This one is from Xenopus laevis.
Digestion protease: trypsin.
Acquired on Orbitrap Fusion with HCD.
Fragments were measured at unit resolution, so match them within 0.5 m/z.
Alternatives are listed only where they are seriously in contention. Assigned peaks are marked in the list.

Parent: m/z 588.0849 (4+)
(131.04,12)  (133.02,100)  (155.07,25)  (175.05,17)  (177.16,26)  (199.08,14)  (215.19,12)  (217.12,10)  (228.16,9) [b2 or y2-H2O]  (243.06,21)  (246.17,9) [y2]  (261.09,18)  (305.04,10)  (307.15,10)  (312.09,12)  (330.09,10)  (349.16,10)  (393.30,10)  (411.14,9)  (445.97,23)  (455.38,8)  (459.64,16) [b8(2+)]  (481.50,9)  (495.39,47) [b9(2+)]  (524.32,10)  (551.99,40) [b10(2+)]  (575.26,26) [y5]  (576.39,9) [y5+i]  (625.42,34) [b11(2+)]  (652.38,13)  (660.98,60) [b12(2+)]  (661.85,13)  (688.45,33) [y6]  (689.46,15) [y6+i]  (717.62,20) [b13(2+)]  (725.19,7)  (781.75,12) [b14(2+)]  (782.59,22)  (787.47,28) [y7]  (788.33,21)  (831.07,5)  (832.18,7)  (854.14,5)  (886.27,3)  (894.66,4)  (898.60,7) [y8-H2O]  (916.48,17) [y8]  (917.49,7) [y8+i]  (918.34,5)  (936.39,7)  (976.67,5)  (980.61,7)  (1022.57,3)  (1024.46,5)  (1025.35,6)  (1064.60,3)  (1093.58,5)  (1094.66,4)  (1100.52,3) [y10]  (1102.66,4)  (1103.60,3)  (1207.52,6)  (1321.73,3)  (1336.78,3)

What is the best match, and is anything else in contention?
INDKNPHVAIFALEVLESIVK - 0.99

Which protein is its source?
Hepatocyte growth factor-regulated tyrosine kinase substrate (hgs.L, Q7ZX24), residues 53 to 73; the same sequence is also encoded elsewhere (other genes: 1).

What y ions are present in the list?
y2, y5, y6, y7, y8 and y10.

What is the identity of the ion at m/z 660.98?
The ion b12(2+) accounts for m/z 660.98: the first 12 residues (INDKNPHVAIFA), charge 2+.